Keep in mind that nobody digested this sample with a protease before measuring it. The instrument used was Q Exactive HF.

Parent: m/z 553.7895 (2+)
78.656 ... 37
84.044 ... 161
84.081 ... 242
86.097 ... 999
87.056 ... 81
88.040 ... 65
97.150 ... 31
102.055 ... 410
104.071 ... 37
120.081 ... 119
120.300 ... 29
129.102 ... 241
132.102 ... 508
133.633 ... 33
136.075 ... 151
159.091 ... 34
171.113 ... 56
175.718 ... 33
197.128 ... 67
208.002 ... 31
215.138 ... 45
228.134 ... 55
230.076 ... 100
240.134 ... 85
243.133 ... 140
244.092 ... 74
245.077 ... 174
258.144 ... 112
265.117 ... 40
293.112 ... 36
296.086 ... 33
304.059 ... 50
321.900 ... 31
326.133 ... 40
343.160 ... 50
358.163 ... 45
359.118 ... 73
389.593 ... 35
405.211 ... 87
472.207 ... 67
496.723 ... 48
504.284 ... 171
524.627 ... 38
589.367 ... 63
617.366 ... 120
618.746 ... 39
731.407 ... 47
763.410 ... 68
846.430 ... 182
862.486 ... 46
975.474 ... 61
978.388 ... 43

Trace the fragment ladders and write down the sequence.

The neutral mass is 1105.564 Da for the 2+ precursor at m/z 553.7895.

The b-ion series, read from the N-terminus, with a start of 1.007 (one proton):
b2 258.144: +257.137 = a gap that could be E + K, or R + T
b3 405.211: +147.067 = F
b4 504.284: +99.073 = V
b5 617.366: +113.082 = L/I
b6 731.407: +114.041 = N
b7 846.430: +115.023 = D
b8 975.474: +129.044 = E
Remaining mass between the last b ion and MH+ - H2O: 113.09 = L/I

Result: [gap 257.137]FVLNDEL, incomplete where a mass is shown. Read L as L or I.

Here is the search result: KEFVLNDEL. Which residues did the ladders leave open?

KE weighs 257.138, for the gap of 257.137.
Its calculated mass is 1105.566 Da, and the precursor gives 1105.564.

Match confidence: very high
Fragment matches: 84.044 -> imm. E-H2O; 84.081 -> imm. K-NH3; 86.097 -> imm. L/I; 87.056 -> imm. N; 88.040 -> imm. D; 102.055 -> imm. E; 120.081 -> imm. F; 132.102 -> y1+; 228.134 -> internal LN; 230.076 -> internal ND; 240.134 -> b2-H2O+; 243.133 -> y2-H2O+; 245.077 -> internal DE; 258.144 -> b2+; 343.160 -> internal LND; 358.163 -> y3-H2O+; 359.118 -> internal NDE; 405.211 -> b3+; 472.207 -> y4-H2O+; 504.284 -> b4+; 589.367 -> a5+; 617.366 -> b5+; 731.407 -> b6+; 846.430 -> b7+; 975.474 -> b8+